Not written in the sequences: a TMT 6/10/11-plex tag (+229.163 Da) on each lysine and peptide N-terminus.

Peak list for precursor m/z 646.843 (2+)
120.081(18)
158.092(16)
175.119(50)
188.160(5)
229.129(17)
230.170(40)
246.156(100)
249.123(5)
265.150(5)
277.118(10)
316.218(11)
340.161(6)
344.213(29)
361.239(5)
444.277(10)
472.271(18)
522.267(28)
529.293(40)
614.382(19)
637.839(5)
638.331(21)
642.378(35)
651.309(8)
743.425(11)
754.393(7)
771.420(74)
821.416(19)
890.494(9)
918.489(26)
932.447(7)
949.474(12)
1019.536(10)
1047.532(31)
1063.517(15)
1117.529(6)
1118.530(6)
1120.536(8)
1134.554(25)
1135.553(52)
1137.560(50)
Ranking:
1. NQGIEFEAR, confident
Matched intensity: 79% | Bonds covered: 8 of 8 | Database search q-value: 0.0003 | Taxon: Drosophila melanogaster
Ion assignments:
246.16: y_2
771.42: b_5
175.12: y_1
230.17: cleaved tag
529.29: b_3
642.38: b_4
1047.53: b_7
344.21: b_1
522.27: y_4
918.49: b_6
638.33: precursor-17^2+
821.42: y_7
614.38: a_4
472.27: b_2
120.08: Imm-F
229.13: y_2-17
158.09: y_1-17
949.47: y_8
316.22: a_1
743.43: a_5
444.28: a_2
277.12: internal EF
1019.54: a_7
890.49: a_6
651.31: y_5
754.39: b_5-17
932.45: y_8-17
249.12: internal EF-28
637.84: precursor-18^2+

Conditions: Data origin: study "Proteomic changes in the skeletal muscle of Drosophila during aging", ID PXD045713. The biological material was derived from Drosophila melanogaster. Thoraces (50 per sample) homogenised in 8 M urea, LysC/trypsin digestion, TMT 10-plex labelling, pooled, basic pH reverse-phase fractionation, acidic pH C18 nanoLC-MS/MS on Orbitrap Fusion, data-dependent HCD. Conditions of this sample: run type: fraction series; strain: w1118; material: thorax (skeletal muscle), male; mixed conditions: age 1 week and 8 weeks; fraction: 4. The digest was prepared with trypsin. Instrument = Orbitrap Fusion; fragmentation = HCD.